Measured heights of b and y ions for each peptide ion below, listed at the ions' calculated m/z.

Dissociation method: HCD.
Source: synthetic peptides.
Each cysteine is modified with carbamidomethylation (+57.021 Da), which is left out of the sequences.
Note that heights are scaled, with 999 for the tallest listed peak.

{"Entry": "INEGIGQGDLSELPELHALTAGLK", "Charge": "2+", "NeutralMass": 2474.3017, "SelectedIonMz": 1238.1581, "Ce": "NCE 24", "ms2": [[147.11, 21, "y1+"], [228.13, 42, "b2+"], [317.22, 181, "y3+"], [388.26, 138, "y4+"], [414.20, 159, "b4+"], [489.30, 213, "y5+"], [527.28, 106, "b5+"], [584.30, 53, "b6+"], [602.39, 117, "y6+"], [673.42, 159, "y7+"], [712.36, 149, "b7+"], [810.48, 255, "y8+"], [884.41, 234, "b9+"], [923.57, 138, "y9+"], [946.51, 53, "y18++"], [975.02, 489, "y19++"], [997.49, 149, "b10+"], [1031.56, 74, "y20++"], [1060.07, 383, "y21++"], [1084.53, 117, "b11+"], [1108.56, 42, "b22++"], [1149.66, 999, "y11+"], [1165.11, 128, "b23++"], [1181.62, 170, "y23++"], [1213.57, 170, "b12+"], [1262.75, 319, "y12+"], [1326.65, 287, "b13+"], [1391.79, 138, "y13+"], [1478.82, 298, "y14+"], [1591.91, 128, "y15+"], [1665.83, 42, "b16+"], [1763.95, 191, "y17+"], [1802.89, 128, "b17+"], [1873.93, 42, "b18+"], [1949.03, 202, "y19+"], [1987.01, 53, "b19+"]]}

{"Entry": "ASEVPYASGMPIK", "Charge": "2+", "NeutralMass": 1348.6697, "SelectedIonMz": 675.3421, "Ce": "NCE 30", "ms2": [[147.11, 30, "y1+"], [159.08, 70, "b2+"], [288.12, 300, "b3+"], [357.25, 130, "y3+"], [387.19, 70, "b4+"], [482.25, 220, "y9++"], [488.29, 20, "y4+"], [531.79, 20, "y10++"], [545.31, 30, "y5+"], [632.34, 70, "y6+"], [703.38, 100, "y7+"], [866.44, 70, "y8+"], [963.50, 999, "y9+"], [1062.57, 50, "y10+"], [1191.61, 10, "y11+"]]}

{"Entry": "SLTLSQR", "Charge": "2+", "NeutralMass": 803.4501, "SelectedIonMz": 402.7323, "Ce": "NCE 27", "ms2": [[175.12, 40, "y1+"], [201.12, 230, "b2+"], [252.15, 10, "y4++"], [302.17, 60, "b3+"], [302.67, 30, "y5++"], [303.18, 30, "y2+"], [390.21, 330, "y3+"], [503.29, 270, "y4+"], [604.34, 999, "y5+"]]}

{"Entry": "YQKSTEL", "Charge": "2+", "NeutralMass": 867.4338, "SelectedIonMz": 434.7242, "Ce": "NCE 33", "ms2": [[132.10, 999, "y1+"], [261.14, 60, "y2+"], [289.16, 170, "y5++"], [292.13, 569, "b2+"], [362.19, 70, "y3+"], [369.18, 60, "b6++"], [420.22, 70, "b3+"], [507.26, 210, "b4+"], [577.32, 939, "y5+"], [608.30, 110, "b5+"], [705.38, 210, "y6+"], [737.35, 160, "b6+"]]}